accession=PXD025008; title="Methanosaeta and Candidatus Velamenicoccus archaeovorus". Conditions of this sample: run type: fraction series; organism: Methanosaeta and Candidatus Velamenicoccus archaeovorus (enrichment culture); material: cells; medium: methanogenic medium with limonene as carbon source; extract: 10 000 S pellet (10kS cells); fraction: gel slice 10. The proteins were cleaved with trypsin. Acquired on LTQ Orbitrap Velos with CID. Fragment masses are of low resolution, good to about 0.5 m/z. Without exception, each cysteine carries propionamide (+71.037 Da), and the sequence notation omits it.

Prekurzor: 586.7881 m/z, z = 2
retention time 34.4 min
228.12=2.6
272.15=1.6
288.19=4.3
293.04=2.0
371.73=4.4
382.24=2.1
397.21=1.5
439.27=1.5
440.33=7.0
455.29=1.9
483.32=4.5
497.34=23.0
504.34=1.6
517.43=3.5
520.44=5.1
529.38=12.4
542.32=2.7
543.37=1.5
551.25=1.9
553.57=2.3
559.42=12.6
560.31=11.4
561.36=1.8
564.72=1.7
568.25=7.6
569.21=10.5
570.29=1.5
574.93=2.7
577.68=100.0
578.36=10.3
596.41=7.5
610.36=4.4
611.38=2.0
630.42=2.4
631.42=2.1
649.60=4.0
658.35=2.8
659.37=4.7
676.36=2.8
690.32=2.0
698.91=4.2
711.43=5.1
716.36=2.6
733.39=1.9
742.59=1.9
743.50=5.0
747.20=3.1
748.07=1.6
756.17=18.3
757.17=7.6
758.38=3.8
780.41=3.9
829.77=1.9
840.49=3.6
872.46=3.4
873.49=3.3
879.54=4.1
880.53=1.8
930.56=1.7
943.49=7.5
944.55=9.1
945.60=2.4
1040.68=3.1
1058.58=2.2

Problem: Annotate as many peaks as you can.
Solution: 440.33 [y4]; 497.34 [y5 +G]; 596.41 [y6 +V]; 711.43 [y7 +D]; 840.49 [y8 +E]; 676.36 [b6]; 733.39 [b7 +G]; 529.38 [b10++ +PAR]; 658.35 [b6-H2O]; 659.37 [b6-NH3]; 716.36 [b7-NH3]; 577.68 [prec-H2O++]

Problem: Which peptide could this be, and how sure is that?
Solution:
  QGFEDVGPARP, near certain, 99%

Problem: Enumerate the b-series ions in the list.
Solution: b6, b7 and b10.

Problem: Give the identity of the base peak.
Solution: The signal at m/z 577.68 corresponds to prec-H2O++, namely the whole peptide after loss of water.